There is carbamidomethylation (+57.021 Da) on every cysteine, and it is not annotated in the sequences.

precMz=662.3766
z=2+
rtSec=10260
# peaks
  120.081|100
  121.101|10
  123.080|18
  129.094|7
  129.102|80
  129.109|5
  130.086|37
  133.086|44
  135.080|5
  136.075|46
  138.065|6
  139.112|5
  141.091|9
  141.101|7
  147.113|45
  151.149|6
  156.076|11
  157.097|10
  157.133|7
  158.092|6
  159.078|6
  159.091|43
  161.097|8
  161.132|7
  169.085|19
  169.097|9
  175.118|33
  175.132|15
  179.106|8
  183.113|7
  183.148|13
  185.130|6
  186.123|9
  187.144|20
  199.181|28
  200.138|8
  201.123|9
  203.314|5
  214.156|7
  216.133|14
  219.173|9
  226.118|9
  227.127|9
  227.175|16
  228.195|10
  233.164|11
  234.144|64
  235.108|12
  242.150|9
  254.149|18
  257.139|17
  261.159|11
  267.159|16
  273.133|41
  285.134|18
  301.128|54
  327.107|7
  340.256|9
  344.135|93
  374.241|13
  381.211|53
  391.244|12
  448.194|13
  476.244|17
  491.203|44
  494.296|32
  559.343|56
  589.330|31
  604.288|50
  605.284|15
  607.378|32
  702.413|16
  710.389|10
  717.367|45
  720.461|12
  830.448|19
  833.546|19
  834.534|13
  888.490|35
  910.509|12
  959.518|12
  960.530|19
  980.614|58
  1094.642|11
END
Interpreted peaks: 147.113 is y1; 234.144 is y2; 381.211 is y3; 494.296 is y4; 607.378 is y5; 720.461 is y6; 833.546 is y7; 980.614 is y8; 559.343 is y9^2; 344.135 is b2; 491.203 is b3; 604.288 is b4; 717.367 is b5; 830.448 is b6; 589.330 is b9^2; 129.102 is y1-H2O; 130.086 is y1-NH3; 216.133 is y2-H2O; 199.181 is internal-LI-CO; 227.175 is internal-LI; 233.164 is internal-FL-CO; 235.108 is internal-FS; 257.139 is internal-HF-CO; 261.159 is internal-FL; 285.134 is internal-HF; 340.256 is internal-LIL; 374.241 is internal-FLI; 120.081 is Imm-F; 136.075 is Imm-Y
Rank 1: [Carbamyl]-YHFLILLFSK - 0.99
Chemical formula: C67H98N14O14 | Theoretical neutral mass: 1322.7387 Da | Mass error: -0.0 ppm | Intensity explained: 58% | Bond coverage: 9 of 9 | From protein: FACT complex subunit SSRP1 (SSRP1, Q08945) | Location: 270-279 | Taxon: Homo sapiens | Neutral mass: 1322.739 Da | Residues the ladder does not order: none

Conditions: Material from Homo sapiens was analysed. Recorded for this sample: run type: fraction series; strain: HEK293; material: cells; dose: 1 mg peptide; fraction: 06. The digesting enzyme was trypsin. The method of fragmentation was HCD.